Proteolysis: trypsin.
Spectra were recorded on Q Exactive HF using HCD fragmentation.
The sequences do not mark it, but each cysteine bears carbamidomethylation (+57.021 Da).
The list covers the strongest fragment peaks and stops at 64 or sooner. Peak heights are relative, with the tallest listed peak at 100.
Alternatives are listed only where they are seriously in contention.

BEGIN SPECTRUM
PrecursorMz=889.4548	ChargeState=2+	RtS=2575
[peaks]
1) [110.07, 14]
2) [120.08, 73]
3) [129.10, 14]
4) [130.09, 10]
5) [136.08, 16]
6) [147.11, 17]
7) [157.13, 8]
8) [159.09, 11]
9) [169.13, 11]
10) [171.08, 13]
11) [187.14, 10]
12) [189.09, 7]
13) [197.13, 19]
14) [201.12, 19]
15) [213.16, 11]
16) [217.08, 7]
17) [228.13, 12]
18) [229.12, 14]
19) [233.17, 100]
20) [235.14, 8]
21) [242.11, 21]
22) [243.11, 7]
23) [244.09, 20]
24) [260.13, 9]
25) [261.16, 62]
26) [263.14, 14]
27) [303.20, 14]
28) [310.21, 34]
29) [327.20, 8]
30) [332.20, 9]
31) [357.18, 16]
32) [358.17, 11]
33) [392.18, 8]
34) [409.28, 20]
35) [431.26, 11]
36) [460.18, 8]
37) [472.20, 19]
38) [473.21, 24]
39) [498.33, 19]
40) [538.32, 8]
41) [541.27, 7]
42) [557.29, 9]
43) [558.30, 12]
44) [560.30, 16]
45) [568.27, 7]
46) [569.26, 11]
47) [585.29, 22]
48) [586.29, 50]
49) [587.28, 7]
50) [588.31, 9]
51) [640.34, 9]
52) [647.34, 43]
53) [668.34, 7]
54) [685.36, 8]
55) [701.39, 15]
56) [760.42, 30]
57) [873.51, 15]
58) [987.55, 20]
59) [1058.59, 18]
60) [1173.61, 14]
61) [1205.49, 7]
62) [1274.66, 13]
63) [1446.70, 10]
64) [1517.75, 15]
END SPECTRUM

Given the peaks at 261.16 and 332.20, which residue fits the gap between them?
Observed difference: 71.04. Matching residue: alanine (A). Residue mass: 71.04.

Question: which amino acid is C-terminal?
Lysine (K)

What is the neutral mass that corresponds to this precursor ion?
1776.895 Da. Working: subtract the proton mass 1.00728 from the m/z, then multiply by 2.

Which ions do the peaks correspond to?
120.08 -> Imm-F | 129.10 -> y1-H2O | 130.09 -> y1-NH3 | 147.11 -> y1 | 189.09 -> int(DT-CO) | 201.12 -> int(LS) | 217.08 -> int(DT) | 228.13 -> int(NL) | 233.17 -> a2 | 244.09 -> int(AGD) | 261.16 -> b2 | 303.20 -> y3 | 332.20 -> b3 | 357.18 -> int(LAGD) | 431.26 -> y4 | 560.30 -> y5 | 587.28 -> b6-H2O | 647.34 -> y6 | 760.42 -> y7 | 873.51 -> y8 | 987.55 -> y9 | 1058.59 -> y10 | 1173.61 -> y11 | 1274.66 -> y12 | 1446.70 -> y14 | 1517.75 -> y15

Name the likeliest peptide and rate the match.
* FLAGDTDANLLSEQGVK, probability 0.99

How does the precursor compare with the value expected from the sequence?
Calculated m/z: 889.4520; error: +3.2 ppm.

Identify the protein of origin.
Thymidylate synthase (CDC21, P06785), residues 73 to 89.